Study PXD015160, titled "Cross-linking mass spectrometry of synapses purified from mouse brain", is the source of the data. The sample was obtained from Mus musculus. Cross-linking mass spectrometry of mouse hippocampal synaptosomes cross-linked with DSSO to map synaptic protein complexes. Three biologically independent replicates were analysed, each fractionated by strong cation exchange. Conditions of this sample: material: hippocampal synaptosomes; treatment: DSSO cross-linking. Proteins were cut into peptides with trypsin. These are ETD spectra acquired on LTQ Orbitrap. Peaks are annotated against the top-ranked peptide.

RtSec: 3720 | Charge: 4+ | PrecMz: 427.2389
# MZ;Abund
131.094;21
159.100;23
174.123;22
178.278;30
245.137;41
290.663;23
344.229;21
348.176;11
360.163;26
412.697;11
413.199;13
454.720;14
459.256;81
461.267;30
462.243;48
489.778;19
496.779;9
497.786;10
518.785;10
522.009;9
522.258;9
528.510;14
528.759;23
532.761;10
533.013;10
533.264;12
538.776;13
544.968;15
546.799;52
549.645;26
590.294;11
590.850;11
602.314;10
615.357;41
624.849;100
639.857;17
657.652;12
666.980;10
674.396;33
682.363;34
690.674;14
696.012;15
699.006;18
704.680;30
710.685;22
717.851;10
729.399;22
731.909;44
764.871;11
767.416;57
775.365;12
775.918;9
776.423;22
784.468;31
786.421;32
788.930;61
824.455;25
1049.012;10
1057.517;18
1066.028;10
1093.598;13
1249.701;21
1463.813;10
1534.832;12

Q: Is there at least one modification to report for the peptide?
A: No, there is none to report.

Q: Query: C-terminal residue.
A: K (lysine).

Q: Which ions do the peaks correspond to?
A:
- 131.094: z1
- 245.137: z2
- 360.163: z3
- 784.468: z7
- 461.267: z8^2+
- 489.778: z9^2+
- 546.799: z10^2+
- 624.849: z11^2+
- 682.363: z12^2+
- 767.416: z14^2+
- 544.968: z15^3+
- 174.123: c2
- 344.229: c4
- 459.256: c5
- 615.357: c6
- 729.399: c7
- 786.421: c8
- 462.243: c9^2+
- 518.785: c10^2+
- 674.396: c13^2+
- 731.909: c14^2+
- 788.930: c15^2+
- 1093.598: z10+H
- 1249.701: z11+H
- 1534.832: z14+H

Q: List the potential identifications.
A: GVAVDRNGHIIVVDNK
How sure: secure, 99%
Other possibilities: none close